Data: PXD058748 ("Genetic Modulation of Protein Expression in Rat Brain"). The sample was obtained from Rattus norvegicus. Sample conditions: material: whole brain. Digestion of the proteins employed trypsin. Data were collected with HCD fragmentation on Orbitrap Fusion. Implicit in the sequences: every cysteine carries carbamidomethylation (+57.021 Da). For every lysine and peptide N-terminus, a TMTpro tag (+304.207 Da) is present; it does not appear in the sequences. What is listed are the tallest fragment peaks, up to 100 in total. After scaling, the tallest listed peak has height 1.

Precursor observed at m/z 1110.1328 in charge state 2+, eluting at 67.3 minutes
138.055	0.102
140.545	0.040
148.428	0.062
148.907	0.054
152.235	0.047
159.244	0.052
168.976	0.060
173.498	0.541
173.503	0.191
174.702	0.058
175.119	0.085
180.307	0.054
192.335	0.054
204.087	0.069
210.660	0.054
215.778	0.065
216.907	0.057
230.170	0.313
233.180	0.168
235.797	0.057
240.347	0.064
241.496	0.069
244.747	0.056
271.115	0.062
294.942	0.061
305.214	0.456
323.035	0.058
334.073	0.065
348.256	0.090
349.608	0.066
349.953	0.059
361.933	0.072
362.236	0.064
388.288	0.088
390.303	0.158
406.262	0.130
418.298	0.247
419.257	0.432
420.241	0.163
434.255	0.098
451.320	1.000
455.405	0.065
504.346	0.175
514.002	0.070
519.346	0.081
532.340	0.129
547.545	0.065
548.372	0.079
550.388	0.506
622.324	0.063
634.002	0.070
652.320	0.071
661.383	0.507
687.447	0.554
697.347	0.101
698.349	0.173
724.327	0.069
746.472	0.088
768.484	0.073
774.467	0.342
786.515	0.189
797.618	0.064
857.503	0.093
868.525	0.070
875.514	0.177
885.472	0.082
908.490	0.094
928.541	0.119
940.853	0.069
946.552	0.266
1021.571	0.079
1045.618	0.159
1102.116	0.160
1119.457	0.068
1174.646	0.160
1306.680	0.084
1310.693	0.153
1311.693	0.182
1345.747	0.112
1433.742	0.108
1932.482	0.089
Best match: NLELTAVEGSDVHVK - confident, 99%
Mods: only the fixed ones
Chemical formula: C85[13C]14H165N21[15N]4O31
Share of listed intensity explained: 46%
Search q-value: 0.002
From protein: Enoyl-[acyl-carrier-protein] reductase, mitochondrial (Mecr, Q9Z311)
Position in protein: 62-76
Protein's organism: Rattus norvegicus
Observed mass: 2218.251 Da
Residues whose order the peaks leave open: E8-D11
Ions assigned: whole tag (305.214), b1 (419.257), y1 (451.320), a2 (504.346), b2 (532.340), y2 (550.388), b3 (661.383), y3 (687.447), a4 (746.472), b4 (774.467), y4 (786.515), b5-H2O (857.503), b5 (875.514), b6-H2O (928.541), b6 (946.552), b7 (1045.618), b11 (1433.742)